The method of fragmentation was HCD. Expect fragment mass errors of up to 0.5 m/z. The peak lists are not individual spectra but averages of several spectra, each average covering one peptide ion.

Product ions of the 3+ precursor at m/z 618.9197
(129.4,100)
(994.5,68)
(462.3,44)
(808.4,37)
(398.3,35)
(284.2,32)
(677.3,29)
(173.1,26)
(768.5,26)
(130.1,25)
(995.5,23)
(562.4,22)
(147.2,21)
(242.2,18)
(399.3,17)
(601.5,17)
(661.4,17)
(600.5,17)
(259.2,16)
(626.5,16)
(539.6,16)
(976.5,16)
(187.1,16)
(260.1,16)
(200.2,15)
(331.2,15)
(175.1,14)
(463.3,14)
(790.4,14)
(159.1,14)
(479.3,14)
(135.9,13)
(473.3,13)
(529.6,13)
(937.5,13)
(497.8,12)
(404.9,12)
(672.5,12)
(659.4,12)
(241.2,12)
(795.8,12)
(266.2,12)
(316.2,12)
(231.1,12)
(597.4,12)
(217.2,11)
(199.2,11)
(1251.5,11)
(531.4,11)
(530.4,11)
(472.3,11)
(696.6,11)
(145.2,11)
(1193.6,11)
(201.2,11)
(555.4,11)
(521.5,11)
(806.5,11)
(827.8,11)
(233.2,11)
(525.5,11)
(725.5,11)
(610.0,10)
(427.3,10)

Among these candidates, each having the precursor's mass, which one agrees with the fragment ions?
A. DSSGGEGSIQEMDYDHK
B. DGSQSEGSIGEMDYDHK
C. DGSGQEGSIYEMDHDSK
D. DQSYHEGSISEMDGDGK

Answer: B
b and y ion matches: 11 for A, 17 for B, 6 for C and 5 for D.

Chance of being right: 99%
Peak assignments:
994.5	y8
808.4	y6
284.2	y2
677.3	y5
173.1	b2
995.5	y8 isotope
562.4	y4
147.2	y1
242.2	b3-18
661.4	b7
626.5	y11^2+
200.2	y3^2+
937.5	y7
497.8	y8^2+
404.9	y6^2+
266.2	y2-18
1251.5	y11
145.2	a2
725.5	y13-18^2+